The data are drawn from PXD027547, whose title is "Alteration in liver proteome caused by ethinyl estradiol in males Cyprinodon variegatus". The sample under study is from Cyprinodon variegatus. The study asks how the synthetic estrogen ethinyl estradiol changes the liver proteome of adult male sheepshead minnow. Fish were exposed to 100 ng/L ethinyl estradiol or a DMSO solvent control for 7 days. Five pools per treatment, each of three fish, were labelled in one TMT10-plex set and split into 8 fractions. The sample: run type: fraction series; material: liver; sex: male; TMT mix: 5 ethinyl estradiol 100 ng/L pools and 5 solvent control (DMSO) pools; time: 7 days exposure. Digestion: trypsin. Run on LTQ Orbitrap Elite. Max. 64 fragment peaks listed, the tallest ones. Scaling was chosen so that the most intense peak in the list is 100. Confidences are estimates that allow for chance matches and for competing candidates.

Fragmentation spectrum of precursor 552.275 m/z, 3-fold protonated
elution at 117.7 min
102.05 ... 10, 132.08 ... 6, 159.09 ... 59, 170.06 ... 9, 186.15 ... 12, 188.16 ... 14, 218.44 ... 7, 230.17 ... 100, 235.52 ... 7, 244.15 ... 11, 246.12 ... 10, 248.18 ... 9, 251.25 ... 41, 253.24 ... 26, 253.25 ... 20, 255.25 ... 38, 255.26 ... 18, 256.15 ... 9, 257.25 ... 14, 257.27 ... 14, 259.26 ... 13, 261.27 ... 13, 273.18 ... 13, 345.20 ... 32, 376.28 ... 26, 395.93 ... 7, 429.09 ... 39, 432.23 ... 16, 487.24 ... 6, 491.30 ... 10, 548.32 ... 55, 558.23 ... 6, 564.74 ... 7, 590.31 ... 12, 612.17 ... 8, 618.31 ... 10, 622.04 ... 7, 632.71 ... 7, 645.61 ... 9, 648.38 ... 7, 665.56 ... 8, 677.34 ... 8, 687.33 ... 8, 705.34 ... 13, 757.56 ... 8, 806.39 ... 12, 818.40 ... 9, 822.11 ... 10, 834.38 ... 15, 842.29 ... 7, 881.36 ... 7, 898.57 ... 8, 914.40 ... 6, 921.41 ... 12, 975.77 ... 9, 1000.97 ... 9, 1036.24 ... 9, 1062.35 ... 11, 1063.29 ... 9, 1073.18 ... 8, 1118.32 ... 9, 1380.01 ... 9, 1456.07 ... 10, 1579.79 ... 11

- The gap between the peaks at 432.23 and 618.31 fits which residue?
  The difference is 186.08, which corresponds to tryptophan (W), residue mass 186.08.

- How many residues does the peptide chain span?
  The peptide is 10 residues long.

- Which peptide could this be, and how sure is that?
  1) [+229.1629]-N[+0.9840]SWSESWGDK[+229.1629]	very strong, 99%

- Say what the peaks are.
  376.28 = y1, 491.30 = y2, 548.32 = y3, 345.20 = b1, 432.23 = b2, 618.31 = b3, 705.34 = b4, 834.38 = b5, 921.41 = b6, 687.33 = b4-18, 590.31 = a3, 677.34 = a4, 806.39 = a5, 102.05 = Imm-E, 159.09 = Imm-W, 230.17 = cleaved tag

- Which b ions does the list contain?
  b1, b2, b3, b4, b5 and b6.